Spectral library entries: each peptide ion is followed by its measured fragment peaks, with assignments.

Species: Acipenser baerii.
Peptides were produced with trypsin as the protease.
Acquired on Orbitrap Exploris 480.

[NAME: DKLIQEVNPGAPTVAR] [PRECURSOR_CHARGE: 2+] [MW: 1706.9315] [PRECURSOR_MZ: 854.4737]
110.0714 / 0.43
120.0804 / 0.20
126.0555 / 0.12
129.0985 / 0.60
130.0730 / 0.14
138.0550 / 0.10
143.1169 / 0.15
147.1130 / 0.14
159.1027 / 0.17
169.1109 / 0.08
171.1060 / 0.15
173.1155 / 0.08
175.1164 / 0.32 = y1
187.1204 / 0.18
197.1200 / 0.20
201.1230 / 0.08
204.0968 / 0.10
214.1543 / 0.27
224.1391 / 0.09
226.1177 / 0.12 = b2-H2O
240.1336 / 0.09
242.1548 / 0.24
244.1270 / 0.24 = b2
246.1550 / 0.10 = y2
249.1278 / 0.15
262.1510 / 0.23
271.1445 / 0.13
274.0964 / 0.11
277.1231 / 0.33
294.1810 / 0.08
300.1417 / 0.11
324.1906 / 0.08
330.1297 / 0.13
339.2035 / 0.16 = b3-H2O
357.2170 / 0.17 = b3
470.2929 / 0.10 = b4
543.3276 / 0.13 = y5
593.2905 / 0.11
605.3294 / 0.13
681.3378 / 0.08
720.3523 / 0.17
768.4363 / 0.59 = y8
790.3832 / 0.55
836.3774 / 0.20
882.4793 / 0.37 = y9
911.4535 / 0.28
935.4775 / 0.31
972.4103 / 0.26
981.5471 / 0.32 = y10
1026.4773 / 0.53
1038.4890 / 0.50
1101.4529 / 0.20
1110.5889 / 0.38 = y11
1137.5532 / 0.20
1163.5330 / 0.65
1230.5005 / 0.18
1238.6508 / 0.58 = y12
1331.5524 / 0.27
1351.7338 / 0.38 = y13
1367.6154 / 0.61
1464.8029 / 0.14 = y14
1466.6719 / 0.18
1466.6787 / 0.28
1689.8037 / 1.00
//
Confidence: 99%

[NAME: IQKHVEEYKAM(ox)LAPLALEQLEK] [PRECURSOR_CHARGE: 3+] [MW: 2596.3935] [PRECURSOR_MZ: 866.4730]
110.0708 / 0.23 = Imm-H
120.0809 / 0.21
129.1004 / 0.53
130.0831 / 0.13
131.1227 / 0.07
136.0757 / 0.27 = Imm-Y
147.1128 / 0.17 = y1
157.1241 / 0.06
159.1041 / 0.16
173.1179 / 0.08
175.1167 / 0.17
187.1241 / 0.07
201.1113 / 0.06
213.1291 / 0.06
225.1162 / 0.08
240.1299 / 0.11
242.1482 / 0.21 = b2
258.1348 / 0.12
389.2395 / 0.07 = y3
489.2822 / 0.18
499.2851 / 0.07 = y4-H2O
505.3367 / 0.06
517.2987 / 0.08 = y4
547.4271 / 0.08
553.3647 / 0.11
561.2961 / 0.06
598.3557 / 0.07
606.3766 / 0.09 = b5
646.3426 / 0.09 = y5
652.3608 / 0.10
676.3193 / 0.06
707.3833 / 0.09
759.4094 / 0.06
786.3842 / 0.11
817.8288 / 0.25
826.4452 / 0.09
830.4695 / 0.13 = y7
846.4350 / 0.18 = b7-H2O
848.3029 / 0.07
870.4333 / 0.06
974.4879 / 0.10
1027.5164 / 0.14 = b8
1040.5840 / 0.07
1040.6001 / 1.00 = y9
1075.5203 / 0.09
1111.6477 / 0.24 = y10
1188.5288 / 0.07
1224.7222 / 0.13 = y11
1226.6326 / 0.09 = b10
1309.6942 / 0.09 = b11-CH4SO
1373.6808 / 0.12 = b11
1422.7552 / 0.06
1442.7972 / 0.06 = y13
1444.7067 / 0.08
1458.7655 / 0.10
1486.7583 / 0.06 = b12
1493.7863 / 0.10
1529.8385 / 0.11
1557.8040 / 0.15 = b13
1616.6125 / 0.11
1712.8027 / 0.12
1838.9774 / 0.17 = b16
2091.0981 / 0.08 = y18
2228.1450 / 0.16 = y19
//
Confidence: 99%

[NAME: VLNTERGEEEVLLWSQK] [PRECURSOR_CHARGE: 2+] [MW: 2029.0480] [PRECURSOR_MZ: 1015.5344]
110.0714 / 0.02
120.0806 / 0.01
126.0552 / 0.01
130.0737 / 0.05
136.0752 / 0.01
138.0547 / 0.02
147.1128 / 0.04 = y1
159.0925 / 0.09 = Imm-W
175.1157 / 0.03
187.1228 / 0.02
199.1380 / 0.01
204.0861 / 0.02
213.1406 / 0.01
216.0976 / 0.03
240.1340 / 0.01
258.1441 / 0.04 = y2-NH3
275.1720 / 0.03 = y2
300.1636 / 0.01
309.1019 / 0.05
337.0889 / 0.01
362.2035 / 0.10 = y3
402.2330 / 0.02
548.2826 / 0.10 = y4
661.3686 / 0.05 = y5
707.3838 / 0.04
774.4492 / 0.03 = y6
870.4437 / 0.05
899.4566 / 0.02 = b8
993.4838 / 0.02
1028.5057 / 0.03 = b9
1033.5083 / 0.03
1120.5397 / 0.05
1157.5424 / 0.08 = b10
1157.5464 / 0.08
1204.5759 / 0.04
1228.6233 / 0.02 = a11
1256.6110 / 0.12 = b11
1256.6149 / 0.05
1341.6981 / 0.04 = a12
1369.6941 / 0.15 = b12
1454.7854 / 0.08 = a13
1482.7804 / 0.24 = b13
1640.8597 / 0.06 = a14
1668.8624 / 0.10 = b14
1727.8922 / 0.02 = a15
1737.8896 / 0.02 = b15-H2O
1755.8956 / 0.04 = b15
1883.9690 / 0.02 = b16
2012.0343 / 0.11
2030.0256 / 1.00
//
Confidence: 99%

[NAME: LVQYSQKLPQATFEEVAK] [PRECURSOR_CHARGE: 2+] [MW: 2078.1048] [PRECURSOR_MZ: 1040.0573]
110.0713 / 0.07
120.0807 / 0.20 = Imm-F
126.0558 / 0.05
129.0999 / 0.22
130.0828 / 0.07
136.0752 / 0.04 = Imm-Y
138.0557 / 0.12
147.1134 / 0.10 = y1
175.1189 / 0.06
185.1603 / 0.14
204.0930 / 0.09
213.1507 / 0.09
216.0977 / 0.06 = internal-SQ
218.1500 / 0.12 = y2
228.1338 / 0.05 = internal-VQ
240.1344 / 0.06
257.1521 / 0.04
276.1332 / 0.06
292.1310 / 0.06 = internal-QY
317.2176 / 0.06 = y3
341.2216 / 0.30 = b3
361.1510 / 0.05 = internal-QYS-H2O
379.1646 / 0.05 = internal-QYS
446.2623 / 0.06 = y4
504.2855 / 0.06 = b4
575.3068 / 0.06 = y5
591.3134 / 0.06 = b5
674.3132 / 0.06 = internal-PQATFE
701.3615 / 0.05 = b6-H2O
719.3764 / 0.06 = b6
722.3720 / 0.07 = y6
803.3597 / 0.12
823.4216 / 0.10 = y7
837.3781 / 0.05
847.4686 / 0.09 = b7
853.3734 / 0.04
894.4595 / 0.07 = y8
902.4282 / 0.09
942.5464 / 0.11 = b8-H2O
960.5537 / 0.39 = b8
973.4659 / 0.07
986.5005 / 0.04
991.4775 / 0.04
1022.5115 / 0.07 = y9
1101.5609 / 0.04 = y10-H2O
1119.5690 / 1.00 = y10
1174.5370 / 0.04
1232.6556 / 0.29 = y11
1259.6295 / 0.04
1275.5839 / 0.05
1357.7190 / 0.04
1360.7439 / 0.18 = y12
1390.6249 / 0.07
1488.8058 / 0.06 = y13
1501.6500 / 0.04
1519.6443 / 0.10
1575.8511 / 0.17 = y14
1732.7723 / 0.06
1738.8984 / 0.07 = y15
1738.9039 / 0.07
1848.9502 / 0.11 = y16-H2O
1866.9562 / 0.07 = y16
2061.0713 / 0.08
2079.1062 / 0.88 = precursor
//
Confidence: 99%

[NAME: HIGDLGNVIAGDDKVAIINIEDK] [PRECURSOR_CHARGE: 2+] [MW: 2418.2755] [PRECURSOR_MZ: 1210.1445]
110.0713 / 0.04 = Imm-H
120.0812 / 0.01
126.0551 / 0.02
129.1020 / 0.04 = y1-H2O
136.0761 / 0.01
138.0560 / 0.05
147.1133 / 0.02 = y1
168.0658 / 0.03
175.1192 / 0.02
186.0773 / 0.02
200.1190 / 0.01
204.0869 / 0.04
223.1565 / 0.06 = a2
228.1352 / 0.01
251.1501 / 0.05 = b2
262.1416 / 0.01 = y2
274.0938 / 0.01
276.1676 / 0.01
391.1845 / 0.01 = y3
423.1974 / 0.04 = b4
536.2835 / 0.03 = b5
618.3094 / 0.07 = y5
680.3696 / 0.03
699.3637 / 0.02
707.3466 / 0.04 = b7
731.3969 / 0.06 = y6
744.3889 / 0.02 = b15-NH3++
778.4310 / 0.03
788.4062 / 0.03 = b16++
806.4165 / 0.07 = b8
901.4875 / 0.02 = b18++
1141.6421 / 0.03
1191.5951 / 0.07
1197.5358 / 0.02
2400.2354 / 0.09
2417.2263 / 1.00
//
Confidence: 99%

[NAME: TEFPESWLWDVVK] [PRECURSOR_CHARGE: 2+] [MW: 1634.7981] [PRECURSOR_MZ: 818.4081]
110.0713 / 0.62
120.0808 / 1.00 = Imm-F
129.0992 / 0.82
130.0783 / 0.38
136.0749 / 0.41
147.1114 / 0.49 = y1
157.1099 / 0.13
159.0935 / 0.36 = Imm-W
166.0621 / 0.21
169.1182 / 0.14
171.1093 / 0.16
173.1188 / 0.17
175.1148 / 0.26
183.1366 / 0.19
185.1245 / 0.29
187.1097 / 0.19
197.1310 / 0.17
199.1270 / 0.31
201.1153 / 0.15
203.1002 / 0.49 = a2
211.1343 / 0.14
213.1281 / 0.18
215.1326 / 0.26
217.1243 / 0.20
219.1716 / 0.14
227.1152 / 0.25
231.0975 / 0.78 = b2
235.1340 / 0.12
240.1209 / 0.10
242.1505 / 0.14
265.1277 / 0.23
267.1425 / 0.17
277.1975 / 0.10
282.1576 / 0.09
285.2144 / 0.15
314.1335 / 0.10 = internal-PES
412.1972 / 0.17
443.2619 / 0.15
460.2774 / 0.11 = y4
577.2999 / 0.12
585.3023 / 0.10
589.2627 / 0.09
613.3013 / 0.11 = internal-PESWL
646.3572 / 0.23 = y5
759.4400 / 0.19 = y6
800.3976 / 0.19
850.4041 / 0.15
857.4540 / 0.12
914.4038 / 0.17
926.4957 / 0.09
938.6129 / 0.30
945.5269 / 0.21 = y7
1013.5043 / 0.13
1032.5503 / 0.40 = y8
1050.5186 / 0.32
1149.5962 / 0.13
1161.5908 / 0.24 = y9
1258.6459 / 0.27 = y10
1258.6509 / 0.62
1326.6241 / 0.29
1367.6799 / 0.11
1405.7178 / 0.12 = y11
1593.8126 / 0.10
1617.8546 / 0.19
//
Confidence: 99%